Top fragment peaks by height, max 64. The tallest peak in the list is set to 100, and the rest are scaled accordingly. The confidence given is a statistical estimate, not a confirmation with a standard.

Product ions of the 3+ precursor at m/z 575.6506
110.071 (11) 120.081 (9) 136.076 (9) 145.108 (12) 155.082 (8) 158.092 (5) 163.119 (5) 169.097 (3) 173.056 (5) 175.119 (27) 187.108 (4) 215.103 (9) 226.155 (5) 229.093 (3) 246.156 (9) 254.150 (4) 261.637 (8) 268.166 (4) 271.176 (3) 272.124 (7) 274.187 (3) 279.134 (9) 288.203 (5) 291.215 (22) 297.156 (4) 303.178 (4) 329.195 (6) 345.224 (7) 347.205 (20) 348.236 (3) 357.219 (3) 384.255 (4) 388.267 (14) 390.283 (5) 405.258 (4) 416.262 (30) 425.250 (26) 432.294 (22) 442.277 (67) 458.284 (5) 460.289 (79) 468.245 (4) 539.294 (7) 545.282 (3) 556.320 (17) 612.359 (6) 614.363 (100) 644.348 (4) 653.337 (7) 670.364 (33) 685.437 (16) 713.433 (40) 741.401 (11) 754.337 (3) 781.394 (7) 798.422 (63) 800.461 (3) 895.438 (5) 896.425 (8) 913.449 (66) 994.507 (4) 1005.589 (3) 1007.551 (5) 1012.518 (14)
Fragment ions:
mz,ion
175.119,y1+
288.203,y2+
345.224,y3+
442.277,y4+
556.320,y5+
670.364,y6+
741.401,y7+
798.422,y8+
913.449,y9+
1012.518,y10+
246.156,b1+
347.205,b2+
460.289,b3+
614.363,b5+
713.433,b6+
158.092,y1-NH3+
271.176,y2-NH3+
425.250,y4-NH3+
539.294,y5-NH3+
653.337,y6-NH3+
781.394,y8-NH3+
895.438,y9-H2O+
896.425,y9-NH3+
994.507,y10-H2O+
329.195,b2-H2O+
432.294,a3+
685.437,a6+
155.082,int PG
173.056,int DG
187.108,int VD-CO
215.103,int VD
229.093,int NN
254.150,int PGV
268.166,int LPG
272.124,int VDG
468.245,int PGVVD
145.108,whole tag
Sequence: [iTRAQ4plex]-TTLPGVVDGANNPGIR
How sure: 99%
Competing matches: none close
PTMs: an iTRAQ 4-plex tag on the N-terminus
Elemental formula: C71[13C]3H125N22[15N]O24
Calculated mass: 1723.9339 Da
Precursor mass error: -2.3 ppm
Explained intensity: 80%
Bond coverage: 14 of 15
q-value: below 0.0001
Protein's organism: Mus musculus
Neutral mass: 1723.930 Da
Order not fixed by the main ion series: P4-G5

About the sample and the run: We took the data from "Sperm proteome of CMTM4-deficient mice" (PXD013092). Source organism: Mus musculus. Experimental condition: material: sperm; itraq mix: Cmtm4 knockout and wild type. enzyme=trypsin. MS used: Q Exactive.